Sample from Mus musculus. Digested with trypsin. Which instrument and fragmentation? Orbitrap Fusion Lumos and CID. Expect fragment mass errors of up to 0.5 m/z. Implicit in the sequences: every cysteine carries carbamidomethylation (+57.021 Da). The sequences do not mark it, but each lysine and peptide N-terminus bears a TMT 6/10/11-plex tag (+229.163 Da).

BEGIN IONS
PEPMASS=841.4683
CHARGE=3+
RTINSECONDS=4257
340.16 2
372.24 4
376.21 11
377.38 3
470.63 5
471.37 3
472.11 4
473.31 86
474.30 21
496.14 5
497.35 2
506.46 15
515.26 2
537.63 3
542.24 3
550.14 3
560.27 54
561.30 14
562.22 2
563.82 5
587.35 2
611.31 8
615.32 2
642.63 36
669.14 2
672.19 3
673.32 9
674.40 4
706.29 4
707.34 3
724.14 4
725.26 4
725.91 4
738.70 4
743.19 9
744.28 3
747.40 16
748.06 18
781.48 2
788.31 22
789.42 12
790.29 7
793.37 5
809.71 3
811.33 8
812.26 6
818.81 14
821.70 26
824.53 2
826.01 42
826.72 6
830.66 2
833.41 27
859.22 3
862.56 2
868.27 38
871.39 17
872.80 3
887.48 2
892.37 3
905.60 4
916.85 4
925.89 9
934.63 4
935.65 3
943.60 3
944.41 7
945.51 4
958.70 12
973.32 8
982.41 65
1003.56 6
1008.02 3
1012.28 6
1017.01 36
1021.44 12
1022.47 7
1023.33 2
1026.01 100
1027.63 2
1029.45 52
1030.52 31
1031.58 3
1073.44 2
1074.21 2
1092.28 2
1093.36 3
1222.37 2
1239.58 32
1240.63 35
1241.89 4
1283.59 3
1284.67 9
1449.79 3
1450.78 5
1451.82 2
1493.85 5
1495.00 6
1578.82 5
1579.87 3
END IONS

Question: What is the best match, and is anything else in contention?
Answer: AAENGAQSAPLPLEGVDISPK
Match confidence: almost certain, 99%

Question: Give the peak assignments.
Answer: 372.24 [b2]; 376.21 [y1]; 377.38 [y1 isotope]; 473.31 [y2]; 474.30 [y2 isotope]; 560.27 [y3]; 561.30 [y3 isotope]; 563.82 [b10++]; 611.31 [b11-H2O++]; 615.32 [b4]; 642.63 [y10++]; 673.32 [y4]; 674.40 [y4 isotope]; 743.19 [b6]; 744.28 [b6 isotope]; 747.40 [y12++]; 788.31 [y5]; 789.42 [y5 isotope]; 818.81 [b15++]; 868.27 [b16++]; 871.39 [b7]; 887.48 [y6]; 925.89 [y16++ or b17++]; 944.41 [y7]; 982.41 [b18++]; 1026.01 [b19++]; 1029.45 [b9]; 1030.52 [b9 isotope]; 1239.58 [b11]; 1283.59 [y10]; 1449.79 [b13]; 1493.85 [y12]; 1495.00 [y12 isotope]; 1578.82 [b14]; 1579.87 [b14 isotope]

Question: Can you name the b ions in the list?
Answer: b2, b4, b6, b7, b9, b10, b11, b13, b14, b15, b16, b18 and b19.

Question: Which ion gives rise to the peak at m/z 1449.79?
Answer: For m/z 1449.79, the assignment is b13: the first 13 residues (AAENGAQSAPLPL), charge 1+.

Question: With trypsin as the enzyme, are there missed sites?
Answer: None were missed.

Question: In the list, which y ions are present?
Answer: y1, y2, y3, y4, y5, y6, y7, y10 and y12.